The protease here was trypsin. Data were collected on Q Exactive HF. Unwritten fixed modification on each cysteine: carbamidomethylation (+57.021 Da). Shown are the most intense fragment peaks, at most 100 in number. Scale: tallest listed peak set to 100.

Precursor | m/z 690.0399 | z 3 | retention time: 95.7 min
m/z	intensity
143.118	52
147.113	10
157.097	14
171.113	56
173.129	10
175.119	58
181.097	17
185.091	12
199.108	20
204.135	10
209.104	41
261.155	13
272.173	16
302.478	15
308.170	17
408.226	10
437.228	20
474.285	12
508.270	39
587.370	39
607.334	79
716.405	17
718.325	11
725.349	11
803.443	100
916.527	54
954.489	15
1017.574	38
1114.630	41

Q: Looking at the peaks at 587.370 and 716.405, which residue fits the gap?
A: The gap comes to 129.035. The residue that fits is glutamate (E), residue mass 129.043.

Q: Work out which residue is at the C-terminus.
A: R, arginine.

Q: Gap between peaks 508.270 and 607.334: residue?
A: A gap of 99.064 fits valine (V), residue mass 99.068.

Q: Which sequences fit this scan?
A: LWHAVPSYPTISEIWLR [firm, 99%]

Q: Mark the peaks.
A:
175.119 → y1
474.285 → y3
587.370 → y4
716.405 → y5
803.443 → y6
916.527 → y7
1017.574 → y8
1114.630 → y9
437.228 → b3
508.270 → b4
607.334 → b5
954.489 → b8
272.173 → a2
143.118 → int AV-CO
157.097 → int PS-CO
171.113 → int AV
181.097 → int PT-H2O
185.091 → int PS
199.108 → int PT
209.104 → int HA

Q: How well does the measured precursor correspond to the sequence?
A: m/z (calc) = 690.0387; error = +1.8 ppm.